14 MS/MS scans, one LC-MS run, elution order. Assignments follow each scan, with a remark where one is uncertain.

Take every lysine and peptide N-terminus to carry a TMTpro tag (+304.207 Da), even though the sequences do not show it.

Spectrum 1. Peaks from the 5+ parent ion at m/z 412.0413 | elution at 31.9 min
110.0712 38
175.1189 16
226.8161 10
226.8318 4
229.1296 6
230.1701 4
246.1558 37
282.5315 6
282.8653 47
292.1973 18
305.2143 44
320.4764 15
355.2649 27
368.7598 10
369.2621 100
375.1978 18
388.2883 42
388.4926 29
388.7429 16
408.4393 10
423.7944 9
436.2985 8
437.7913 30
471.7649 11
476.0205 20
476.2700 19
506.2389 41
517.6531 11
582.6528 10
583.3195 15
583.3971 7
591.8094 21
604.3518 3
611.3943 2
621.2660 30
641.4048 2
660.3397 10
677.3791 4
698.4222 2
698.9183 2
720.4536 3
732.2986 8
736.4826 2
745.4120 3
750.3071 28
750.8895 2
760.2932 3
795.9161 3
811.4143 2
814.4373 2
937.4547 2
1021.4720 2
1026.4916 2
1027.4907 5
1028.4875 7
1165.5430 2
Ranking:
#1 KHKEDMEAR	0.99
Peak assignments: 110.0712 [H immonium] | 175.1189 [y1] | 229.1296 [y2-NH3] | 246.1558 [y2] | 292.1973 [b2³⁺] | 305.2143 [intact tag] | 369.2621 [b1²⁺] | 375.1978 [y3] | 408.4393 [p-H2O⁵⁺] | 436.2985 [b3³⁺] | 437.7913 [b2²⁺] | 506.2389 [y4] | 517.6531 [b5³⁺] | 591.8094 [y7²⁺] | 604.3518 [b7³⁺] | 621.2660 [y5] | 660.3397 [y8²⁺] | 677.3791 [internal KED] | 732.2986 [y6-H2O] | 750.3071 [y6] | 814.4373 [internal HKED]

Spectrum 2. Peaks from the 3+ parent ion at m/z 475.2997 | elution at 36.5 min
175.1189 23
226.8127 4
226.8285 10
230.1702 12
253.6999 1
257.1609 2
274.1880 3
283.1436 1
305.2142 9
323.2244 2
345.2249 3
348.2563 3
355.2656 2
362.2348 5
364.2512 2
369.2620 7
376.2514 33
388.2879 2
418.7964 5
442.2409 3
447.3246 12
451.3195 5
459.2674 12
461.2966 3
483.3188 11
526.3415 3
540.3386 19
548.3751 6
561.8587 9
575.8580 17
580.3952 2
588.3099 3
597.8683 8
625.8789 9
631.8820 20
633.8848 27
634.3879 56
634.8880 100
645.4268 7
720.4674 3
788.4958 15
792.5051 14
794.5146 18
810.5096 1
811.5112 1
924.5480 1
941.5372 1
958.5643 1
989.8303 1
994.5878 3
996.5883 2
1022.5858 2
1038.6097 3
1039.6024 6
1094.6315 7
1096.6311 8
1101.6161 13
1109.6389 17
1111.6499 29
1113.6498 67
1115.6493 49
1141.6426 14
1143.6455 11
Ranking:
#1 KVENAVR	0.90
Peak assignments: 175.1189 [y1] | 257.1609 [y2-NH3] | 274.1880 [y2] | 305.2142 [intact tag] | 345.2249 [y3] | 369.2620 [b1²⁺] | 418.7964 [b2²⁺] | 442.2409 [y4-NH3] | 459.2674 [y4] | 483.3188 [b3²⁺] | 540.3386 [b4²⁺] | 575.8580 [b5²⁺] | 588.3099 [y5]

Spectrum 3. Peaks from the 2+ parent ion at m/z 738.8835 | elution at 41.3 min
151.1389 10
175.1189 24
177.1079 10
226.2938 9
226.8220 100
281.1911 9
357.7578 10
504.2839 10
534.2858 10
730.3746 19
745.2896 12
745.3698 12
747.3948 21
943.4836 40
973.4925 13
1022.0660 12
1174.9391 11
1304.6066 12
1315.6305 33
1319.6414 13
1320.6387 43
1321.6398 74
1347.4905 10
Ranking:
#1 NDVNPEITDR	0.90
Peak assignments: 175.1189 [y1] | 504.2839 [y4] | 534.2858 [b2] | 730.3746 [y6] | 747.3948 [b4] | 943.4836 [y8] | 973.4925 [b6]

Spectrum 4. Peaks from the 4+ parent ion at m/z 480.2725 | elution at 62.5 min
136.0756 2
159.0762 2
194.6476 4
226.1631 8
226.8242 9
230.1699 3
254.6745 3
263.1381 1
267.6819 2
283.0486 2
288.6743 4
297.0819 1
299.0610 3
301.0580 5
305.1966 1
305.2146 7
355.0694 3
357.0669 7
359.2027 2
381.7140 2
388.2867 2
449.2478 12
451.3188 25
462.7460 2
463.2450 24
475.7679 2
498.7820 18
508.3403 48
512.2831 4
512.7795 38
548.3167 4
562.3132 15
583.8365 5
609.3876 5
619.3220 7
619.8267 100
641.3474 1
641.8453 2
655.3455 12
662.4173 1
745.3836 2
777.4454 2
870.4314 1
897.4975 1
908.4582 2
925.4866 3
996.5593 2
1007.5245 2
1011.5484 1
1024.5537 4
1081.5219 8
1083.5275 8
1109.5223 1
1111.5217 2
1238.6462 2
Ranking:
#1 RDWYVVDATGK	0.99
Peak assignments: 136.0756 [Y immonium] | 159.0762 [internal TG] | 226.1631 [y1²⁺] | 254.6745 [y2²⁺] | 263.1381 [internal YV] | 288.6743 [b2²⁺] | 305.1966 [y3²⁺] | 305.2146 [intact tag] | 381.7140 [b3²⁺] | 451.3188 [y1] | 463.2450 [b4²⁺] | 475.7679 [p-H2O⁴⁺] | 508.3403 [y2] | 512.7795 [b5²⁺] | 562.3132 [b6²⁺] | 609.3876 [y3] | 619.8267 [b7²⁺] | 655.3455 [b8²⁺] | 662.4173 [y4-H2O] | 777.4454 [y5-H2O] | 908.4582 [b4-NH3] | 925.4866 [b4] | 996.5593 [a5] | 1007.5245 [b5-NH3] | 1024.5537 [b5] | 1238.6462 [b7]

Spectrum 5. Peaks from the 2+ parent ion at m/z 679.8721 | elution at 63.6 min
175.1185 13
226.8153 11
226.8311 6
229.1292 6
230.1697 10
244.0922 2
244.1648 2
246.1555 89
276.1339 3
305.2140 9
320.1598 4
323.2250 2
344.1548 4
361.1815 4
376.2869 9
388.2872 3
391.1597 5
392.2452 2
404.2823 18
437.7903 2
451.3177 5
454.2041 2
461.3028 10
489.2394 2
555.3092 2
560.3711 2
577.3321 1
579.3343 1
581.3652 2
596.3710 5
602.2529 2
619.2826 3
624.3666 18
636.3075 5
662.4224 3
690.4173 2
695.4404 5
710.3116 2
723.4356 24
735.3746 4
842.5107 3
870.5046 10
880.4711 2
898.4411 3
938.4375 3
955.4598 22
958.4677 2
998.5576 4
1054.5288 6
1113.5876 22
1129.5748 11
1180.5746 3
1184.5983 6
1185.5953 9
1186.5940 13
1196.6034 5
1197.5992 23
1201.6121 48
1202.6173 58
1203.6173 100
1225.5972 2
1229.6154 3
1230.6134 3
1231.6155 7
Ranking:
#1 VGYVFQDAR	0.99
Peak assignments: 175.1185 [y1] | 229.1292 [y2-NH3] | 244.0922 [internal QD] | 246.1555 [y2] | 276.1339 [internal FQ] | 305.2140 [intact tag] | 320.1598 [internal GYV] | 344.1548 [y3-NH3] | 361.1815 [y3] | 376.2869 [a1] | 391.1597 [internal FQD] | 404.2823 [b1] | 461.3028 [b2] | 489.2394 [y4] | 596.3710 [a3] | 619.2826 [y5-NH3] | 624.3666 [b3] | 636.3075 [y5] | 695.4404 [a4] | 723.4356 [b4] | 735.3746 [y6] | 842.5107 [a5] | 870.5046 [b5] | 898.4411 [y7] | 938.4375 [y8-NH3] | 955.4598 [y8] | 998.5576 [b6] | 1113.5876 [b7]

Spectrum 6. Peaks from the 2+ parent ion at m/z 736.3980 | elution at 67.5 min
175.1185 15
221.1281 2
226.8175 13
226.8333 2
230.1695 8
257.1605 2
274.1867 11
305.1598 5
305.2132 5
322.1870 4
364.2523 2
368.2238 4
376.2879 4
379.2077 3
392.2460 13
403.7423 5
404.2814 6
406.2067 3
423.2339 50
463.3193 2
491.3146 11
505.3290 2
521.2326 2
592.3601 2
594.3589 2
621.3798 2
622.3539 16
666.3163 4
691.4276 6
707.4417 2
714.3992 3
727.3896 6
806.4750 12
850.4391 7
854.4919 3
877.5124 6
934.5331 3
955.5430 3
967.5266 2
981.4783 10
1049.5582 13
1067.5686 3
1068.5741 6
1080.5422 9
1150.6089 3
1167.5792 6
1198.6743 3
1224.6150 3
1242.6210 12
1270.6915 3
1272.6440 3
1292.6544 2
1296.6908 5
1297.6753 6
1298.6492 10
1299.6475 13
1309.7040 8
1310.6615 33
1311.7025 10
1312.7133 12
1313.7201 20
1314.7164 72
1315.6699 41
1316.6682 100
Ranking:
#1 SVMLAAGDTFR	0.99
Peak assignments: 175.1185 [y1] | 305.1598 [y2-NH3] | 305.2132 [intact tag] | 322.1870 [y2] | 364.2523 [a1] | 392.2460 [b1] | 406.2067 [y3-NH3] | 423.2339 [y3] | 463.3193 [a2] | 491.3146 [b2] | 521.2326 [y4-NH3] | 594.3589 [a3] | 622.3539 [b3] | 666.3163 [y6] | 727.3896 [p-H2O²⁺] | 806.4750 [b5] | 850.4391 [y8] | 877.5124 [b6] | 934.5331 [b7] | 981.4783 [y9] | 1049.5582 [b8] | 1080.5422 [y10] | 1150.6089 [b9] | 1297.6753 [b10]
Apparently also in the isolation window: VTSVYTLEVR (2+, m/z 735.93): 274.1867 [y2] | 505.3290 [b2] | 592.3601 [b3] | 691.4276 [b4] | 854.4919 [b5] | 955.5430 [b6] | 1067.5686 [y9]

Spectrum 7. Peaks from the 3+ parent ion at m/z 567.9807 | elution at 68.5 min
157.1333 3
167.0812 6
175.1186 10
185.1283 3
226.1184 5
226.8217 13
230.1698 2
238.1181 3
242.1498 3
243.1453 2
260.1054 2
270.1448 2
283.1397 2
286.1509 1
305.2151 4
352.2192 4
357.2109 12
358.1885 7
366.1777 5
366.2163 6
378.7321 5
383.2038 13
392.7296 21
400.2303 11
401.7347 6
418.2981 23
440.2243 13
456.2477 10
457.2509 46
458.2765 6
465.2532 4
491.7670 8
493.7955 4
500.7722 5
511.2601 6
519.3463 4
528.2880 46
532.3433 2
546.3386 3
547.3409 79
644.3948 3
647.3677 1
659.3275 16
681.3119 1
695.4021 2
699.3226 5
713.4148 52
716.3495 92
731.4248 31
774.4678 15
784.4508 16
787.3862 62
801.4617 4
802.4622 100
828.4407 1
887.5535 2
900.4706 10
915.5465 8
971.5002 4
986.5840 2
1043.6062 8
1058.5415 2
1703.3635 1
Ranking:
#1 LEPSALAGMAGPQR	0.99
Peak assignments: 157.1333 [internal AL-CO] | 175.1186 [y1] | 185.1283 [internal AL] | 226.1184 [internal PQ] | 242.1498 [internal LAG] | 260.1054 [internal AGM] | 283.1397 [internal GPQ] | 286.1509 [y2-NH3] | 305.2151 [intact tag] | 383.2038 [y3-NH3] | 400.2303 [y3] | 418.2981 [b1] | 440.2243 [y4-NH3] | 457.2509 [y4] | 511.2601 [y5-NH3] | 519.3463 [a2] | 528.2880 [y5] | 547.3409 [b2] | 644.3948 [b3] | 659.3275 [y6] | 699.3226 [y7-NH3] | 713.4148 [b4-H2O] | 716.3495 [y7] | 731.4248 [b4] | 774.4678 [a5] | 784.4508 [b5-H2O] | 787.3862 [y8] | 802.4622 [b5] | 887.5535 [a6] | 900.4706 [y9] | 915.5465 [b6] | 971.5002 [y10] | 986.5840 [b7] | 1043.6062 [b8] | 1058.5415 [y11]

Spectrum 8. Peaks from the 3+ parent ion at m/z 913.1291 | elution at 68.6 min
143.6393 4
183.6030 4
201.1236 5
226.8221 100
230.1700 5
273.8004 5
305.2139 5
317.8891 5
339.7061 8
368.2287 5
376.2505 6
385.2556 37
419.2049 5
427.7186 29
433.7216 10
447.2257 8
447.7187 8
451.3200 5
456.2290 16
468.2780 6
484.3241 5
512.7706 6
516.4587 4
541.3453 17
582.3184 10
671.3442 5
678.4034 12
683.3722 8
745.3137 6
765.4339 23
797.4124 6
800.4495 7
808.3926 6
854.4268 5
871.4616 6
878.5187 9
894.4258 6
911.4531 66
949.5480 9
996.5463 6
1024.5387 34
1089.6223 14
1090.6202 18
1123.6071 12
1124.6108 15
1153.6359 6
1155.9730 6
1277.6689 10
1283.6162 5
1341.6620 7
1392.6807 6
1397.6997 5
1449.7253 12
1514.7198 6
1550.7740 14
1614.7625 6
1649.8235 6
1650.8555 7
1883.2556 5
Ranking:
#1 YNTNGGIVTGDGM(ox)GMALSHGVPLR	0.55
#2 YNTNGGIVTGDGMGM(ox)ALSHGVPLR	0.40
Too few site-determining ions to place the modification firmly.
Peak assignments (first sequence): 201.1236 [internal VT] | 305.2139 [intact tag] | 339.7061 [y6²⁺] | 368.2287 [y3-NH3] | 385.2556 [y3] | 468.2780 [b1] | 484.3241 [y4] | 541.3453 [y5] | 582.3184 [b2] | 671.3442 [y13²⁺] | 678.4034 [y6] | 683.3722 [b3] | 765.4339 [y7] | 797.4124 [b4] | 854.4268 [b5] | 878.5187 [y8] | 894.4258 [b6-NH3] | 911.4531 [b6] | 949.5480 [y9] | 996.5463 [a7] | 1024.5387 [b7] | 1123.6071 [b8] | 1124.6108 [b8 isotope] | 1277.6689 [y13-CH4SO] | 1341.6620 [y13] | 1449.7253 [y15-CH4SO] | 1550.7740 [y16-CH4SO] | 1614.7625 [y16]

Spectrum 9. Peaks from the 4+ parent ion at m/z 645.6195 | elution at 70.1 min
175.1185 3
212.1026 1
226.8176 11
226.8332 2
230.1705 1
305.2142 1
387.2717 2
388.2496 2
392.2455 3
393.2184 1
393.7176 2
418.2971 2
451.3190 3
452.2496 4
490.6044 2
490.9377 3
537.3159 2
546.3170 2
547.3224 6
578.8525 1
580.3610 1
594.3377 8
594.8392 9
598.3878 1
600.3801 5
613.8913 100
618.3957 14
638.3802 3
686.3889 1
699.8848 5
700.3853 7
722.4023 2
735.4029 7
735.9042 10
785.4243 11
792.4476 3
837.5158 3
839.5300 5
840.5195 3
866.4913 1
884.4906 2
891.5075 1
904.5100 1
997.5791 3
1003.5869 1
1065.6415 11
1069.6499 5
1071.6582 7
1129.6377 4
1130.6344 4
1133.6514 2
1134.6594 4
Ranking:
#1 ARLEEGLNPNAILVPQQGVTR	0.85
#2 anything else	0.15
Peak assignments: 175.1185 [y1] | 305.2142 [intact tag] | 393.2184 [y7²⁺] | 537.3159 [b7²⁺] | 547.3224 [y10-NH3²⁺] | 594.3377 [b8²⁺] | 594.8392 [b8²⁺ isotope] | 699.8848 [b10²⁺] | 700.3853 [b10²⁺ isotope] | 735.4029 [b11²⁺] | 735.9042 [b11²⁺ isotope] | 785.4243 [y7] | 884.4906 [y8] | 997.5791 [y9]

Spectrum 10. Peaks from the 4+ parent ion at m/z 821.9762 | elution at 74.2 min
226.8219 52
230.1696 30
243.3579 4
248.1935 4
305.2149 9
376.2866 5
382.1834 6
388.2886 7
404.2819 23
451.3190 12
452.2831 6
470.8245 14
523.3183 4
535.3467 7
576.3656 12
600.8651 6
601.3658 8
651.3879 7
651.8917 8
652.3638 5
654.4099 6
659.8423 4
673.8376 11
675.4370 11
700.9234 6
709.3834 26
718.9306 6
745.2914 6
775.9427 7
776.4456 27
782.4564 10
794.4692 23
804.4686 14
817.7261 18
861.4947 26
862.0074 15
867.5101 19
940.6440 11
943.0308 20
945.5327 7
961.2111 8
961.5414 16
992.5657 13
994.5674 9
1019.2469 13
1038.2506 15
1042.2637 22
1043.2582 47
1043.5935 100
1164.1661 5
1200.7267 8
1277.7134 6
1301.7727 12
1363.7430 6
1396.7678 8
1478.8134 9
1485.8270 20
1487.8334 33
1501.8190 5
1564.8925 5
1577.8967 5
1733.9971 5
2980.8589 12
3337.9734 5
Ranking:
#1 VTAVEAKEDGIYVTMEGKK	0.99
Peak assignments: 305.2149 [intact tag] | 376.2866 [a1] | 404.2819 [b1] | 451.3190 [y1] | 470.8245 [y3²⁺] | 535.3467 [y4²⁺] | 576.3656 [b3] | 600.8651 [y5²⁺] | 601.3658 [y5²⁺ isotope] | 651.3879 [y6²⁺] | 651.8917 [y6²⁺ isotope] | 654.4099 [b7²⁺] | 675.4370 [b4] | 700.9234 [y7²⁺] | 718.9306 [b8²⁺] | 776.4456 [b9²⁺] | 782.4564 [y8²⁺] | 804.4686 [b5] | 817.7261 [p-NH3⁴⁺] | 861.4947 [b11²⁺] | 867.5101 [y10²⁺] | 940.6440 [y3] | 943.0308 [b12²⁺] | 945.5327 [b18³⁺] | 961.2111 [y18³⁺] | 961.5414 [y18³⁺ isotope] | 992.5657 [b13²⁺] | 1200.7267 [y5] | 1301.7727 [y6] | 1733.9971 [y10]

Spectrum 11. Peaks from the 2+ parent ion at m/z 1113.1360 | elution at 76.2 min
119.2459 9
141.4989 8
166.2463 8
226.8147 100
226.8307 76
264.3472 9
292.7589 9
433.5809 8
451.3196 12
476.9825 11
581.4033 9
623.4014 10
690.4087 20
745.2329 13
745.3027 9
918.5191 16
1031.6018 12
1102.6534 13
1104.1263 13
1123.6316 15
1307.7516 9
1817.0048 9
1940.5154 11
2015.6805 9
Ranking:
#1 GQTVLDLAGGTGDLTAK	0.90
Peak assignments: 451.3196 [y1] | 623.4014 [y3] | 690.4087 [b4] | 918.5191 [b6] | 1031.6018 [b7] | 1102.6534 [b8] | 1104.1263 [p-H2O²⁺] | 1123.6316 [y9] | 1307.7516 [y11]

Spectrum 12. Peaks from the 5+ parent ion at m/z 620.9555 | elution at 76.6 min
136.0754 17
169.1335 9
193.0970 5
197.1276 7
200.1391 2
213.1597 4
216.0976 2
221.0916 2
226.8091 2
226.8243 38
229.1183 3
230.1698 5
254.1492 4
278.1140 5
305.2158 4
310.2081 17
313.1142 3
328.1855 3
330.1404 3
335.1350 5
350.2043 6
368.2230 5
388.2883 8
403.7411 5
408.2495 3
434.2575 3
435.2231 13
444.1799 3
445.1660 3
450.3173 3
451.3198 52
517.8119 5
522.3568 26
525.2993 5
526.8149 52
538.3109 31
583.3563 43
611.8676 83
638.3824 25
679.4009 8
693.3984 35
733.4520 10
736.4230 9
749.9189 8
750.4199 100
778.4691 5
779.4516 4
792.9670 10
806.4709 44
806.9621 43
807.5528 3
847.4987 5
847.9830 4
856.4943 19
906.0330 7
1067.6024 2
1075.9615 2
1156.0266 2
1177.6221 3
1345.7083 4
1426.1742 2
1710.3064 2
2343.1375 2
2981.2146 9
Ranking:
#1 EADKLGYNLVVLDSQNNPAK	0.99
Peak assignments: 136.0754 [Y immonium] | 193.0970 [internal GY-CO] | 213.1597 [internal LV] | 216.0976 [internal SQ] | 221.0916 [internal GY] | 229.1183 [internal LD] | 278.1140 [internal YN] | 305.2158 [intact tag] | 310.2081 [y3²⁺] | 328.1855 [internal VLD] | 330.1404 [internal SQN] | 335.1350 [internal GYN] | 434.2575 [b1] | 444.1799 [internal SQNN] | 445.1660 [internal DSQN] | 451.3198 [y1] | 517.8119 [b4-H2O²⁺] | 522.3568 [y2] | 526.8149 [b4²⁺] | 583.3563 [b5²⁺] | 611.8676 [b6²⁺] | 693.3984 [b7²⁺] | 733.4520 [y4] | 750.4199 [b8²⁺] | 806.9621 [b9²⁺] | 847.4987 [y5] | 847.9830 [b10-NH3²⁺] | 856.4943 [b10²⁺] | 906.0330 [b11²⁺] | 1177.6221 [y8]

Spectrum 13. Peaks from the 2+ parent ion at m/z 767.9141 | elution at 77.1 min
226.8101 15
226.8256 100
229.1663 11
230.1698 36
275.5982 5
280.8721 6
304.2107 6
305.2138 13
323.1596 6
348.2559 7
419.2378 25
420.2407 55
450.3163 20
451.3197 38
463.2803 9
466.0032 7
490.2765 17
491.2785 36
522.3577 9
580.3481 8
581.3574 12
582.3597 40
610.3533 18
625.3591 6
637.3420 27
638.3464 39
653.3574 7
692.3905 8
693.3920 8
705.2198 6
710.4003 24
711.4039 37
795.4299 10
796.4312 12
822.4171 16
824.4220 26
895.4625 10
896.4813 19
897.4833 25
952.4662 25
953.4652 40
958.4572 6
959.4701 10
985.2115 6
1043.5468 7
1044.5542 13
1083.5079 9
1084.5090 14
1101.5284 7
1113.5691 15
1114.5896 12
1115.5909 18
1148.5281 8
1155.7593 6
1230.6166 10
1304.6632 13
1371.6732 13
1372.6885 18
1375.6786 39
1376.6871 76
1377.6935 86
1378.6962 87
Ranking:
#1 DAFWEMK	0.99
Peak assignments: 305.2138 [intact tag] | 420.2407 [b1] | 451.3197 [y1] | 463.2803 [a2] | 491.2785 [b2] | 582.3597 [y2] | 610.3533 [a3] | 638.3464 [b3] | 693.3920 [y3-H2O] | 711.4039 [y3] | 796.4312 [a4] | 824.4220 [b4] | 897.4833 [y4] | 953.4652 [b5] | 1044.5542 [y5] | 1084.5090 [b6] | 1115.5909 [y6]

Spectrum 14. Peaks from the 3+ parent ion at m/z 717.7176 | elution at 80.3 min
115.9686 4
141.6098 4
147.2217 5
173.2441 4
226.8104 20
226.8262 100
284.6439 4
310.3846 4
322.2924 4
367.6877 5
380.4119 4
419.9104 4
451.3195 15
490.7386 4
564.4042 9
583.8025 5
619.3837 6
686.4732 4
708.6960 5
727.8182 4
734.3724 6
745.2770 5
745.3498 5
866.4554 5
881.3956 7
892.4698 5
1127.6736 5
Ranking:
#1 QDDAM(ox)VAFQNFIK	0.90
Peak assignments: 451.3195 [y1] | 564.4042 [y2] | 734.3724 [b4] | 881.3956 [b5]

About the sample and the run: Proteins were cut into peptides with trypsin. Spectra were acquired on Orbitrap Fusion Lumos.